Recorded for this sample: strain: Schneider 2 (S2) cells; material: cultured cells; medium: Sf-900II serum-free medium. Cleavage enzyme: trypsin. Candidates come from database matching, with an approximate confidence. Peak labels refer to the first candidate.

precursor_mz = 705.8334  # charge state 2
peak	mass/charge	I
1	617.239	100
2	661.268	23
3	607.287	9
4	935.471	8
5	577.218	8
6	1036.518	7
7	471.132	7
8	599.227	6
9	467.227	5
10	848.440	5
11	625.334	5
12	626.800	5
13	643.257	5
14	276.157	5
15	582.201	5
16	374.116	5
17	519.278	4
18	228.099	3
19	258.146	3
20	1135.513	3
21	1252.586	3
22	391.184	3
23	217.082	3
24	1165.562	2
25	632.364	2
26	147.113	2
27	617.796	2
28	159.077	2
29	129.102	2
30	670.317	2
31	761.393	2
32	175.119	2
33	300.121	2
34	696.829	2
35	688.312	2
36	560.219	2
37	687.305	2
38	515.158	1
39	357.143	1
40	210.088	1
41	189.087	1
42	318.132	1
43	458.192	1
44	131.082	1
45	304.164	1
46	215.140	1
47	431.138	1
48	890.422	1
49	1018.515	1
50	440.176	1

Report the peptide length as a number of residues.
It has 13 residues.

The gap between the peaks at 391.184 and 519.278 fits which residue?
The interval measures 128.094 and matches lysine (K), residue mass 128.095.

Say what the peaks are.
147.113 (y1), 276.157 (y2), 391.184 (y3), 519.278 (y4), 632.364 (y5), 848.440 (y7), 935.471 (y8), 1036.518 (y9), 1165.562 (y10), 1252.586 (y11), 626.800 (y11++), 670.317 (y12++), 159.077 (b2), 1135.513 (b11), 129.102 (y1-H2O), 258.146 (y2-H2O), 1018.515 (y9-H2O), 617.796 (y11-H2O++), 228.099 (b3-H2O), 357.143 (b4-H2O), 458.192 (b5-H2O), 131.082 (a2), 696.829 (precursor-H2O++), 300.121 (int(SET-H2O)), 318.132 (int(SET))

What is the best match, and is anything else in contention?
ASSETSSEIKDEK
ID confidence: very high, 99%

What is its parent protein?
Histone deacetylase HDAC1 (HDAC1, Q94517), residues 453 to 465.

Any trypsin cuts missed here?
1: after K10.

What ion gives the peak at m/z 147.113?
The peak at m/z 147.113 comes from y1, that is, the last residue (K), charge 1+.

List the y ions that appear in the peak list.
y1, y2, y3, y4, y5, y7, y8, y9, y10, y11 and y12.